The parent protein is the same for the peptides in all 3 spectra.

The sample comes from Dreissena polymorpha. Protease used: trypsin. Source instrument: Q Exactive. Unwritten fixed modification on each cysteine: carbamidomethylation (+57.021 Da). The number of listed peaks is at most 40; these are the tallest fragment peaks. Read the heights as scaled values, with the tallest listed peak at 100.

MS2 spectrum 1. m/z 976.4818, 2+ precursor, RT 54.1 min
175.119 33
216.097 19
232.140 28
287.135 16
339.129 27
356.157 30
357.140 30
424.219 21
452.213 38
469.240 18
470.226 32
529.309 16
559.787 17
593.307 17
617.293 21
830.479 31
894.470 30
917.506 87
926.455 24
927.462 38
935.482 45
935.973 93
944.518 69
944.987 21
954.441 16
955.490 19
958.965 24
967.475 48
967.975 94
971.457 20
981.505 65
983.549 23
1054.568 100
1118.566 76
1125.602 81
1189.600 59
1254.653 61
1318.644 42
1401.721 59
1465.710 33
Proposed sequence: QSASLFEAHSSTLTM[Oxidation]IGR - 99%
Peak identities:
mz,ion
175.12,y(1)
216.10,b(2)
232.14,y(2)
287.14,b(3)
356.16,b(4)-H2O
357.14,b(4)-NH3
469.24,b(5)-H2O
470.23,b(5)-NH3
529.31,y(5)-CH4SO
559.79,y(10)++
593.31,y(5)
617.29,b(6)-NH3
894.47,y(8)
917.51,y(9)-CH4SO
967.48,precursor-H2O++
967.98,precursor-NH3++
971.46,b(9)
981.51,y(9)
1054.57,y(10)-CH4SO
1118.57,y(10)
1125.60,y(11)-CH4SO
1189.60,y(11)
1318.64,y(12)
1465.71,y(13)

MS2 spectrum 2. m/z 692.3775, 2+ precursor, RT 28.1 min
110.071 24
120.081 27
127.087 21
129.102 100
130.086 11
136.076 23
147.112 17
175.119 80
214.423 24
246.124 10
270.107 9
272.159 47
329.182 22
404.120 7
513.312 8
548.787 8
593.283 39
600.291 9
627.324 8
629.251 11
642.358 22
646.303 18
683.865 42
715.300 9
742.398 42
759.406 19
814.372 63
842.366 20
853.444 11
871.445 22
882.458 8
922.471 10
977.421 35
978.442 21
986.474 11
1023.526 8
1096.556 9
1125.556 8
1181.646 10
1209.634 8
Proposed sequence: LKRDEPNGWIR - 98%
Peak identities:
mz,ion
175.12,y(1)
513.31,b(4)
548.79,b(9)++
627.32,y(10)-NH3++
642.36,b(5)
683.87,precursor-NH3++
742.40,y(6)
853.44,b(7)
871.45,y(7)
986.47,y(8)
1096.56,b(9)
1125.56,y(9)-NH3
1181.65,a(10)
1209.63,b(10)

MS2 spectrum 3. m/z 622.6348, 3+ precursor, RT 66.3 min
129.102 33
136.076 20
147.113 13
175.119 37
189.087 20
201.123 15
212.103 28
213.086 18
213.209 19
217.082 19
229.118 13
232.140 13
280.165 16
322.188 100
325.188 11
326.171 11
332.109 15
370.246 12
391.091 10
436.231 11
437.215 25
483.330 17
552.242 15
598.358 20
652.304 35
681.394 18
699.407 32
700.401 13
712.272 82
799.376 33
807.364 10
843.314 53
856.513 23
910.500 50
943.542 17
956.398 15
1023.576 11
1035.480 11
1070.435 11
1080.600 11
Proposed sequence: KGLAIDTPNLMCDDFR - 99%
Peak identities:
mz,ion
175.12,y(1)
189.09,internal DT-CO
201.12,internal ID-CO
212.10,internal PN
217.08,internal DT
229.12,internal ID
322.19,y(2)
325.19,internal PNL
370.25,b(4)
391.09,internal CDD
437.22,y(3)
483.33,b(5)
552.24,y(4)
598.36,b(6)
681.39,b(7)-H2O
699.41,b(7)
712.27,y(5)
843.31,y(6)
910.50,b(9)
956.40,y(7)
1023.58,b(10)
1070.44,y(8)

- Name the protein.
  Asl1-like glycosyl hydrolase catalytic domain-containing protein (DPMN_048443, A0A9D4DA12).

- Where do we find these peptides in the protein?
  KGLAIDTPNLMCDDFR (22-37), LKRDEPNGWIR (224-234), QSASLFEAHSSTLTMIGR (235-252).

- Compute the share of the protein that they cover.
  Of 257 residues, they cover 45 (18%).